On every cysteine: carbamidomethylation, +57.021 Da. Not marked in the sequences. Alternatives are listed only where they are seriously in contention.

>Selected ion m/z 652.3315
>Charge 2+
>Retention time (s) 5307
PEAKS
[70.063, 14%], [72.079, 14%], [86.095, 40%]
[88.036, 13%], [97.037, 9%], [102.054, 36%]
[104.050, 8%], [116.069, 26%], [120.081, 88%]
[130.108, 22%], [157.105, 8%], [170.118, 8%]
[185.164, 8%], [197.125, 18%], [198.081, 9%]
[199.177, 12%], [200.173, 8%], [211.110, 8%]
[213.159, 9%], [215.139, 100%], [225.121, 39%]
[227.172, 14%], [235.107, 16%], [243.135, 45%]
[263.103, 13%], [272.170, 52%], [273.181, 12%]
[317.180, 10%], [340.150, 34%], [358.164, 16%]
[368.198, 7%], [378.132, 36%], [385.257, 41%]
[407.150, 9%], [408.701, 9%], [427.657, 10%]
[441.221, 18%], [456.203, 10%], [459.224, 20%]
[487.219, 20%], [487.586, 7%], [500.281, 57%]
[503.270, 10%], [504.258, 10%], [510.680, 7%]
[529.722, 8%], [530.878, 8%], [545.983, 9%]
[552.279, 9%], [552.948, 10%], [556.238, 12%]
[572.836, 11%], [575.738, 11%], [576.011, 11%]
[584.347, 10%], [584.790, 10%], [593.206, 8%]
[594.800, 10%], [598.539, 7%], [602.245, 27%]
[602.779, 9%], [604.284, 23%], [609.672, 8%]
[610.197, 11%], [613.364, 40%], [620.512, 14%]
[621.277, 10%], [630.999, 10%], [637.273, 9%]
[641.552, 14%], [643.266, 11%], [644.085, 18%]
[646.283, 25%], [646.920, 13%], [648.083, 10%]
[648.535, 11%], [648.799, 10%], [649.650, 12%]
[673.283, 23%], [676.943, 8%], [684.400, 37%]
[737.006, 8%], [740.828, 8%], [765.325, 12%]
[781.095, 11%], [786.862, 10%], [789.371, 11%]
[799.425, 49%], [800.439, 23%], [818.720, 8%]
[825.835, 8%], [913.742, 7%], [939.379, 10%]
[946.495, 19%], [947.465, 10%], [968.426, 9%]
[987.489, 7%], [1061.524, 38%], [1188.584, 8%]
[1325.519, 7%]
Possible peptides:
- ELDFDALDLRP, 99%
Modifications: none; Monoisotopic mass: 1302.6456 Da; Precursor mass error: +2.2 ppm; Share of listed intensity explained: 51%; Backbone bonds with an ion: 9 of 10; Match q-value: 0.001; Organism: Haloferax mediterranei; Specificity: one end was not made by the enzyme; Stretches of unproven order: E1-L2
Peak identities:
  116.069 y1
  272.170 y2
  385.257 y3
  500.281 y4
  613.364 y5
  684.400 y6
  799.425 y7
  946.495 y8
  1061.524 y9
  243.135 b2
  358.164 b3
  1188.584 b10
  594.800 b10 2+
  225.121 b2-H2O
  340.150 b3-H2O
  487.219 b4-H2O
  602.245 b5-H2O
  673.283 b6-H2O
  102.054 a1
  215.139 a2
  235.107 int. DF-CO
  263.103 int. DF
  70.063 Imm-P
  86.095 Imm-L/I
  120.081 Imm-F

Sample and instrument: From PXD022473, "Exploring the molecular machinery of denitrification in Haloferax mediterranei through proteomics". The analysed material came from Haloferax mediterranei ATCC 33500. Recorded for this sample: strain: R-4 (ATCC 33500); material: membrane fraction (detergent micelles); genotype: wild type; treatment: anaerobic with 50 mM nitrate (denitrifying); time: 6 days anaerobic incubation; medium: 20% salt water with 0.5% yeast extract; extract: Triton X-100 solubilised membrane proteins; method: reversed-phase peptide LC, positive ESI QTOF, Auto MS/MS. The protein sample was treated with trypsin for digestion. These are CID spectra.